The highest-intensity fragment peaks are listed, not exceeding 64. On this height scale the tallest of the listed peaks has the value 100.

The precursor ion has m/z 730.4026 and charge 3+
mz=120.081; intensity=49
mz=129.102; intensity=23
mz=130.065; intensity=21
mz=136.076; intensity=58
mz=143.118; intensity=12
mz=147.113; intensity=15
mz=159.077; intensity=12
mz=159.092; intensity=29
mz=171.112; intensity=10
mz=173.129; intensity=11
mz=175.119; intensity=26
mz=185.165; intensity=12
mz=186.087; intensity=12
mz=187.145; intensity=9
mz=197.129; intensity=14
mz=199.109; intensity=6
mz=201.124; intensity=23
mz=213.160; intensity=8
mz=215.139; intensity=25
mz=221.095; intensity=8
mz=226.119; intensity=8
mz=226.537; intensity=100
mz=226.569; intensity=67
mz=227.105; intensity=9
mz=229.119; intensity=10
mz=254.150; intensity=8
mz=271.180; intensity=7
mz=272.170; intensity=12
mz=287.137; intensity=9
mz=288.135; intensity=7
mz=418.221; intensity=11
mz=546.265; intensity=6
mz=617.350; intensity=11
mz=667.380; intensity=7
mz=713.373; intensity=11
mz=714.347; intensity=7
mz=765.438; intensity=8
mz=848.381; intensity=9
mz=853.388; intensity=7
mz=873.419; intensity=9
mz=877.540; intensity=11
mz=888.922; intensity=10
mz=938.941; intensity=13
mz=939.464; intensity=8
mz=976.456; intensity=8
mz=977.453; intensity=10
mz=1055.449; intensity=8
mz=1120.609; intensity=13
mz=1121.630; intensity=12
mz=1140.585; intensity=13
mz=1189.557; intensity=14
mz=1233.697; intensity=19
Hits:
#1 TGQADIASLVLNELHLELPR	high
PTMs: none
Theoretical neutral mass: 2188.1852 Da
Precursor mass error: +0.4 ppm
Bonds covered: 7 of 19
Precursor neutral mass: 2188.186 Da
Order not shown by the fragments: T1-G2, A4-V10, N12-E13, L14-L18
Fragment annotation:
| m/z | ion |
|---|---|
| 175.119 | y1 |
| 272.170 | y2 |
| 877.540 | y7 |
| 1120.609 | y9 |
| 1233.697 | y10 |
| 617.350 | y10^2 |
| 159.077 | b2 |
| 287.137 | b3 |
| 939.464 | b10-NH3 |

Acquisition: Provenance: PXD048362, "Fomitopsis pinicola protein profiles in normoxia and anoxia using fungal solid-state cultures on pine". Taxon: Fomitopsis pinicola. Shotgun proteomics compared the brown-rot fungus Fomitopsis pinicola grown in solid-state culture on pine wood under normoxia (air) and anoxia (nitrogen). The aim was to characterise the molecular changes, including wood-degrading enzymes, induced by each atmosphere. Cleaved with trypsin. Mass spectrometer: Orbitrap Exploris 480.